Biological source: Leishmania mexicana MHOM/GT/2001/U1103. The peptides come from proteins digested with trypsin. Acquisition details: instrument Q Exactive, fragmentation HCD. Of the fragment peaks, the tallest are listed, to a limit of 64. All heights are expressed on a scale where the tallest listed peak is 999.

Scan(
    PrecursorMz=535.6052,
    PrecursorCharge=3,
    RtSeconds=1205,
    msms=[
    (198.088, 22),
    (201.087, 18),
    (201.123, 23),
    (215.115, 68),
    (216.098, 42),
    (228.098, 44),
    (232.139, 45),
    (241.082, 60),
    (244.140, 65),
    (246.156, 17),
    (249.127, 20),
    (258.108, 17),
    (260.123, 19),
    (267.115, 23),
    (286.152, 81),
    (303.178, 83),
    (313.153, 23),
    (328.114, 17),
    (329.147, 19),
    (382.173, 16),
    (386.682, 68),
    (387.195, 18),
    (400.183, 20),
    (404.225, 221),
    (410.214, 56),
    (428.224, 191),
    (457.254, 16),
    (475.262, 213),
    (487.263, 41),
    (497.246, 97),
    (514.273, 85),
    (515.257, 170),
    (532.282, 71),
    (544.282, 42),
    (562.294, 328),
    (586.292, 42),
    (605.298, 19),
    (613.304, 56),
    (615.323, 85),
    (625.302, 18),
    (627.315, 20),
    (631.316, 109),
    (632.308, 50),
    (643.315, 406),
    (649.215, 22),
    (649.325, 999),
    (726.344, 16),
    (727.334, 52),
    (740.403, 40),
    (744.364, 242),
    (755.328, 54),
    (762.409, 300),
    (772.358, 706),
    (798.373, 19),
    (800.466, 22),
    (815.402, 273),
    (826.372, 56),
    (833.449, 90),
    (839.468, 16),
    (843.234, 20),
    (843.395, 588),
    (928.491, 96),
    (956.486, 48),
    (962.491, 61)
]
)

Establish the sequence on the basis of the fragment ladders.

Precursor m/z 535.6052, charge 3+, neutral mass 1603.794 Da.

In the y series, reading runs from the C-terminus and begins at water plus a proton (19.018):
y2 232.139: +213.121 = possibly G + R, or N + V (order not shown)
y3 303.178: +71.039 = A
y4 404.225: +101.047 = T
y5 475.262: +71.037 = A
y6 562.294: +87.032 = S
y7 649.325: +87.031 = S
y8 762.409: +113.084 = L/I
y9 833.449: +71.040 = A
y10 962.491: +129.042 = E
Final y -> MH+: 642.31 = unidentified residues

For the b series, read from the N-terminus and start from a proton (1.007):
b2 244.140: +243.133 = possibly D + K, or R + S (order not shown)
b4 428.224: +184.084 = possibly P + S (order not shown)
b5 515.257: +87.033 = S
b6 643.315: +128.058 = Q
b7 772.358: +129.043 = E
b8 843.395: +71.037 = A
b9 956.486: +113.091 = L/I

Result: [243.133][184.084]SQEALSSATA[213.121], incomplete where a mass is shown. Each L may be isoleucine.

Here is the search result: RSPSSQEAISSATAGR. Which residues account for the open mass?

243.133 = RS (calculated 243.133)
184.084 = PS (calculated 184.085)
213.121 = GR (calculated 213.123)
Calculated mass 1603.791 Da; observed 1603.794 Da.

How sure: 0.99
Fragment matches:
int. SQ-H2O 198.088
int. EA 201.087
int. IS 201.123
y2-NH3 215.115
int. SQ 216.098
y2 232.139
b2 244.140
b5-H2O++ 249.127
int. QE 258.108
int. SAT 260.123
y3-NH3 286.152
y3 303.178
b6-H2O++ 313.153
int. QEA 329.147
b7++ 386.682
y4-NH3 387.195
int. PSSQ 400.183
y4 404.225
b4-H2O 410.214
b4 428.224
y5-H2O 457.254
y5 475.262
a5 487.263
b5-H2O 497.246
b5 515.257
y6-H2O 544.282
y6 562.294
a6 615.323
b6-H2O 625.302
y7-H2O 631.316
b6 643.315
y7 649.325
a7 744.364
b7-NH3 755.328
y8 762.409
b7 772.358
a8 815.402
b8-NH3 826.372
y9 833.449
b8 843.395
a9 928.491
b9 956.486
y10 962.491